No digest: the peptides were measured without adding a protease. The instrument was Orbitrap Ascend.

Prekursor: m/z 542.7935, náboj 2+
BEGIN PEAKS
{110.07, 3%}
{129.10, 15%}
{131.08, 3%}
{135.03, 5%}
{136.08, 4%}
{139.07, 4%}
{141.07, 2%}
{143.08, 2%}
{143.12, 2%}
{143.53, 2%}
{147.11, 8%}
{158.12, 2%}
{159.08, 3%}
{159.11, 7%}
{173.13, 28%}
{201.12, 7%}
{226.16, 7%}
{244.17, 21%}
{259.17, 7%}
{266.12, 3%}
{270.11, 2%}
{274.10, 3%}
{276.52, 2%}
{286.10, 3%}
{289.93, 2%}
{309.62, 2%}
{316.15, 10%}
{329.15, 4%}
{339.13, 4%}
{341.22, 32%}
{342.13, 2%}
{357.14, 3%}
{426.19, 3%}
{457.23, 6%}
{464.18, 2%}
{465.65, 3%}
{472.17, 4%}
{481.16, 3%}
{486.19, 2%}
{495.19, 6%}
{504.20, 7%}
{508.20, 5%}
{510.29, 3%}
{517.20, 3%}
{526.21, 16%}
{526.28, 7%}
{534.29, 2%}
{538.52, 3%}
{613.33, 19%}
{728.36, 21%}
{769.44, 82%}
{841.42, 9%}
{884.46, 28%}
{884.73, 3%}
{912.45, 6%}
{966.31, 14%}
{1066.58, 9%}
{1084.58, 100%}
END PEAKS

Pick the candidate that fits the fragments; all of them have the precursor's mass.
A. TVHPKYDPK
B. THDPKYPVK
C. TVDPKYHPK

C; TVDPKYHPK.

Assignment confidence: 99%
Marked peaks:
y1	147.11
y2	244.17
y6	769.44
y7	884.46
b2	201.12
b3	316.15
b7	841.42
y1-H2O	129.10
y2-H2O	226.16
y4-H2O	526.28
a2	173.13
prec	1084.58
H immonium	110.07
Y immonium	136.08